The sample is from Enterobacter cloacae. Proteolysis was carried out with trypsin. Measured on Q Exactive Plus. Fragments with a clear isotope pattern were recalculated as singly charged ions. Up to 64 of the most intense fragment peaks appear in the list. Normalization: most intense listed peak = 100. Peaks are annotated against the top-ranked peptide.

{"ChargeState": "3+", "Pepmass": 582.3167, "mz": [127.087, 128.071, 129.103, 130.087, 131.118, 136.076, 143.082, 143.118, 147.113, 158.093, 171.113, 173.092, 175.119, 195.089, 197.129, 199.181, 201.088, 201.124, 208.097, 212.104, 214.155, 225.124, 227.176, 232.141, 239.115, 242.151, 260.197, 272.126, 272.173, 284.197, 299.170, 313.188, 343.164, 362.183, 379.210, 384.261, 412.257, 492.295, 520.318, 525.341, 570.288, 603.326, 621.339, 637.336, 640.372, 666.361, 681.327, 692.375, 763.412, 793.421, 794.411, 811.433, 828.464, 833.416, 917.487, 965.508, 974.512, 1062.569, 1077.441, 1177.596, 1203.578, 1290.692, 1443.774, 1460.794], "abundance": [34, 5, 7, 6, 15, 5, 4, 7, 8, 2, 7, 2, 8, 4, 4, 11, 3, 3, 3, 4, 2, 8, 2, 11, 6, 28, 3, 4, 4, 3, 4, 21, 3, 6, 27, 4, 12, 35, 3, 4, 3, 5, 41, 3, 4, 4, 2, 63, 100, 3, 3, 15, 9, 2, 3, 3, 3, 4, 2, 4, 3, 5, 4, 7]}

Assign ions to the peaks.
m/z 175.12: y1
m/z 232.14: y2
m/z 379.21: y3
m/z 492.30: y4
m/z 621.34: y5
m/z 692.38: y6
m/z 763.41: y7
m/z 242.15: b2
m/z 313.19: b3
m/z 412.26: b4
m/z 525.34: b5
m/z 640.37: b6
m/z 811.43: b8
m/z 158.09: y1-NH3
m/z 362.18: y3-NH3
m/z 603.33: y5-H2O
m/z 917.49: y8-NH3
m/z 974.51: y9-NH3
m/z 1203.58: y11-NH3
m/z 225.12: b2-NH3
m/z 793.42: b8-H2O
m/z 794.41: b8-NH3
m/z 965.51: b9-NH3
m/z 214.16: a2
m/z 384.26: a4
m/z 143.08: AA internal
m/z 143.12: AV-CO internal
m/z 171.11: AV internal
m/z 173.09: AE-CO internal
m/z 201.09: AE internal
m/z 272.13: AAE internal
m/z 284.20: AVL internal
m/z 299.17: QAV internal
m/z 343.16: LDN internal

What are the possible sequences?
LQAVLDNGK(+43.01)AAEIFGR - very likely, 90%

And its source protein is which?
Thymidine phosphorylase (deoA, A0A156Q694), residues 304 to 319 (shared; other genes: 1).

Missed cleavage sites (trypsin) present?
No missed cleavages.